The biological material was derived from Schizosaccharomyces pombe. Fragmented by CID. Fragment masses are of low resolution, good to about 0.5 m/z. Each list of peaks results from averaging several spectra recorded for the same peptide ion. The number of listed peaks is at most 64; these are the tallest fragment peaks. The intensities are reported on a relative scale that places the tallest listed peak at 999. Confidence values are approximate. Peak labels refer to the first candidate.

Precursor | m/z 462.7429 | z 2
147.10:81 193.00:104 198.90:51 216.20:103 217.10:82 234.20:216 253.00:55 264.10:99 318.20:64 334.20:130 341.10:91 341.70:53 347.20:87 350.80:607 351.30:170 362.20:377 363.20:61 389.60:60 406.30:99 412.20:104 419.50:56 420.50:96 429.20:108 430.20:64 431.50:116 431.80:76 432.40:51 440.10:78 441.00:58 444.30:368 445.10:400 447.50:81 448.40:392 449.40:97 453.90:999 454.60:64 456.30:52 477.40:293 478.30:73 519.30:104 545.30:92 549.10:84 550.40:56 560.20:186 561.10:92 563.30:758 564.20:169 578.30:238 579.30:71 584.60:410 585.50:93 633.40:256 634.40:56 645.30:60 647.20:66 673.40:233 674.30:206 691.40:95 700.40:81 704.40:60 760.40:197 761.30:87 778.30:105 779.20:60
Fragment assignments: 147.10 is y1, 234.20 is y2, 347.20 is y3, 448.40 is y4, 563.30 is y5, 700.40 is y6, 350.80 is y6^2+, 362.20 is b3, 578.30 is b5, 691.40 is b6, 778.30 is b7, 216.20 is y2-18, 545.30 is y5-18, 560.20 is b5-18, 673.40 is b6-18, 760.40 is b7-18, 334.20 is a3, 453.90 is precursor-18^2+, 363.20 is b3 M+1, 449.40 is y4 M+1, 561.10 is b5-18 M+1, 564.20 is y5 M+1, 579.30 is b5 M+1, 761.30 is b7-18 M+1, 779.20 is b7 M+1
Proposed peptide: Q[-17.0265]LHDTISK, probability 99%
Mods: cyclisation to pyroglutamate on Q1 | Monoisotopic mass: 923.4712 Da | Explained intensity: 55% | Cleavages seen: 6 of 7 | Taxon: Schizosaccharomyces pombe